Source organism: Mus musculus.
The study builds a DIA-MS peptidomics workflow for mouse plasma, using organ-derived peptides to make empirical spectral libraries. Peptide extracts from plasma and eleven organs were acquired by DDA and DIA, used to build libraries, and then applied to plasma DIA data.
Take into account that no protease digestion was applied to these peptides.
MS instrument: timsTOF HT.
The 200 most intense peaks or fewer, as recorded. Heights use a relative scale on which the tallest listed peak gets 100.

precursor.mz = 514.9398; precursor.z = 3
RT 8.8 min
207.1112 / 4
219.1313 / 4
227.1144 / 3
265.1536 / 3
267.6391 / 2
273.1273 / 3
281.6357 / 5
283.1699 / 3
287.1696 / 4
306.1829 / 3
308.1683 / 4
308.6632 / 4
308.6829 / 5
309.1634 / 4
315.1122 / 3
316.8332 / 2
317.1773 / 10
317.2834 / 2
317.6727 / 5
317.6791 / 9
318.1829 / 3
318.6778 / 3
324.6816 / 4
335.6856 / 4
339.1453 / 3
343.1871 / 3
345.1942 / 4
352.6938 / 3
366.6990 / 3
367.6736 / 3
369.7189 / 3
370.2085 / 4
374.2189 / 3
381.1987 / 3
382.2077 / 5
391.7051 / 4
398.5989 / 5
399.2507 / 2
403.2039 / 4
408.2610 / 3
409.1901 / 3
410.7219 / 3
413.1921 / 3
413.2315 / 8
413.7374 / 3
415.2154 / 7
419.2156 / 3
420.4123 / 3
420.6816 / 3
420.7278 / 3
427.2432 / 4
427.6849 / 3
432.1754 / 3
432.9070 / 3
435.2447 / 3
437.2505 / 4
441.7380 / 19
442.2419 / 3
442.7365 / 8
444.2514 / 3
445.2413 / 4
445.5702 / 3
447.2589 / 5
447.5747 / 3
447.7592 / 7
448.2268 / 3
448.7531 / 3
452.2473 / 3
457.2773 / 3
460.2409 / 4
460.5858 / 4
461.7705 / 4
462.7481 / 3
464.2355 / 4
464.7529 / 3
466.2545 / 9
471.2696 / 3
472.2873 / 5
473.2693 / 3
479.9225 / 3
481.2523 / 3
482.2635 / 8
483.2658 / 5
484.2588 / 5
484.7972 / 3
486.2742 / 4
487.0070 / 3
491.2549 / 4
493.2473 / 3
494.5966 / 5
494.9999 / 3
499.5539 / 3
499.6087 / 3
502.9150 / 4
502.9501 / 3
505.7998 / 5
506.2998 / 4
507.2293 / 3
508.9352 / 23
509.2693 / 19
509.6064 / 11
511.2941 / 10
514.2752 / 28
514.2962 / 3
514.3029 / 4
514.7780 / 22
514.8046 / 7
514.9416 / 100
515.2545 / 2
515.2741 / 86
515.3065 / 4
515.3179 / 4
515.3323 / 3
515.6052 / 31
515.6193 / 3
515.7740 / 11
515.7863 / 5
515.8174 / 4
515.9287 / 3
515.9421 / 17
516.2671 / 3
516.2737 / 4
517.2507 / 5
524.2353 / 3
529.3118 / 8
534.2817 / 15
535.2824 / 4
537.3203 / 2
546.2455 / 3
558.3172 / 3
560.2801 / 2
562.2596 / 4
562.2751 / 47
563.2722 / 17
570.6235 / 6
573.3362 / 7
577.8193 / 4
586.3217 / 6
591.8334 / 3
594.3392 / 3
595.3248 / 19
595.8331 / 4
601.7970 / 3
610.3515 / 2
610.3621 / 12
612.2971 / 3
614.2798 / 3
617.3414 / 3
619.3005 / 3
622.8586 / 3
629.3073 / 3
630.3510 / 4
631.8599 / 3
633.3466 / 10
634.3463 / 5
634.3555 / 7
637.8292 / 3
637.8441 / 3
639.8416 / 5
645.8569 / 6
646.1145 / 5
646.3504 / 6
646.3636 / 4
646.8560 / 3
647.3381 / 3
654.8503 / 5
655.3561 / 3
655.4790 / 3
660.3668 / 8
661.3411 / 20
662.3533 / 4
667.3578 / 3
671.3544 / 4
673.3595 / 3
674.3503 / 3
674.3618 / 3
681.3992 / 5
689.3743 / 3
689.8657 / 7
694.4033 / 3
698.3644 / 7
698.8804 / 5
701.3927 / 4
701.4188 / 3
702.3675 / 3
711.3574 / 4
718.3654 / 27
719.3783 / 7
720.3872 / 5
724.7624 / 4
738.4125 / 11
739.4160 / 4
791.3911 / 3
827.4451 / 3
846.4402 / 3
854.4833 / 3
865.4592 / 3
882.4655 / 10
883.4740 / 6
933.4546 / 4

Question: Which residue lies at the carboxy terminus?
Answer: That is phenylalanine (F).

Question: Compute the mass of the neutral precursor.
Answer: Mass (neutral) 1541.798 Da, computed as (m/z − 1.00728) × 3.

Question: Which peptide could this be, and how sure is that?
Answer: SFRNGVGSGAKKTSF
Chance of being right: 99%

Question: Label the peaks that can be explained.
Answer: 514.9416: precursor+++ | 515.2741: precursor+++ 13C | 562.2751: b5 | 718.3654: b7 | 508.9352: precursor-H2O+++ | 661.3411: b6 | 595.3248: b12++ | 441.7380: y9++ | 509.2693: precursor-H2O+++ 13C | 534.2817: a5 | 610.3621: y5 | 738.4125: y7 | 509.6064: precursor-H2O+++ 13C2 | 633.3466: a6 | 882.4655: y9 | 413.2315: y8++ | 482.2635: y4 | 719.3783: y14-H2O++ | 634.3555: a6 13C | 645.8569: b13++ | 586.3217: b12-H2O++ | 646.3504: y13-NH3++ | 883.4740: y9 13C | 634.3463: a6 13C | 654.8503: y13++ | 281.6357: b5++ | 483.2658: y4 13C | 681.3992: y6 | 403.2039: b8++ | 535.2824: a5 13C | 739.4160: y7 13C | 207.1112: a2 | 933.4546: b10 | 646.3636: b13++ 13C | 427.2432: int(RNGV) | 413.7374: y8++ 13C | 369.7189: y7++ | 689.3743: b14++ | 646.8560: y13-NH3++ 13C | 273.1273: b5-NH3++ | 865.4592: y9-NH3 | 655.3561: y13++ 13C | 442.2419: y9++ 13C

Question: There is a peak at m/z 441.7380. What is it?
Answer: m/z 441.7380 is assigned as y9++, that is, the last 9 residues (GSGAKKTSF), charge 2+.

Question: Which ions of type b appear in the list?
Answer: b5, b6, b7, b8, b10, b12, b13 and b14.

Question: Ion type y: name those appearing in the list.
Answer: y4, y5, y6, y7, y8, y9 and y13.

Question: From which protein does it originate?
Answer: Neuropeptide S (Nps, P0C0P8), residues 70 to 84.